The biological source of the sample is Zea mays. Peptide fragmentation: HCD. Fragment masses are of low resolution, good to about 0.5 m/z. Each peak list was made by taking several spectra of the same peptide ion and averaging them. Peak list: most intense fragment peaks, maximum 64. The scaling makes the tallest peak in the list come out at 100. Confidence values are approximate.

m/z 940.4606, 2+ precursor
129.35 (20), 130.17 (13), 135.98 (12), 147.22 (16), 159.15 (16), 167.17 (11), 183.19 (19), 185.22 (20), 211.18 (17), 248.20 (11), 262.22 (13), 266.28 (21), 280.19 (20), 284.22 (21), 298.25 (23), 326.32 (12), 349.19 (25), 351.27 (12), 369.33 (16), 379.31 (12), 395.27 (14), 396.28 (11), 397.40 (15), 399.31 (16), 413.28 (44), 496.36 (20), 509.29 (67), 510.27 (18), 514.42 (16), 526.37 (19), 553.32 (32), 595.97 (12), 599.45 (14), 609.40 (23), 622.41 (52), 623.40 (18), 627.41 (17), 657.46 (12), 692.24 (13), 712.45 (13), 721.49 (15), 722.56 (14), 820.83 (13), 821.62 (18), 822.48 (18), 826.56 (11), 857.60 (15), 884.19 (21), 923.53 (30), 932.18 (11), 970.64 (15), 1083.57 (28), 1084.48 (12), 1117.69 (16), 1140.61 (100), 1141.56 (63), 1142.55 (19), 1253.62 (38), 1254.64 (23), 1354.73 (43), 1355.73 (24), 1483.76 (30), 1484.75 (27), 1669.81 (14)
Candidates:
#1 LPSVETLGC(+57.02)TTVIC(+57.02)SDK 0.99
Modified residues: carbamidomethylation on C9 and carbamidomethylation on C14
Elemental formula: C78H134N20O29S2
Monoisotopic mass: 1878.9067 Da
Explained intensity: 65%
Cleavages seen: 16 of 16
Residues whose order the peaks leave open: none
What each peak is: {"y1": 147.22, "y2": 262.22, "y3": 349.19, "y4": 509.29, "y5": 622.41, "y6": 721.49, "y7": 822.48, "y8": 923.53, "y9": 1083.57, "y10": 1140.61, "y11": 1253.62, "y12": 1354.73, "y13": 1483.76, "y15": 1669.81, "y16 2+": 884.19, "b2": 211.18, "b3": 298.25, "b4": 397.40, "b5": 526.37, "b6": 627.41, "b3-H2O": 280.19, "b4-H2O": 379.31, "b6-H2O": 609.40, "a2": 183.19, "a4": 369.33, "a6": 599.45, "a7": 712.45, "y4 M+1": 510.27, "y5 M+1": 623.40, "y9 M+1": 1084.48, "y10 M+1": 1141.56, "y11 M+1": 1254.64, "y12 M+1": 1355.73, "y13 M+1": 1484.75}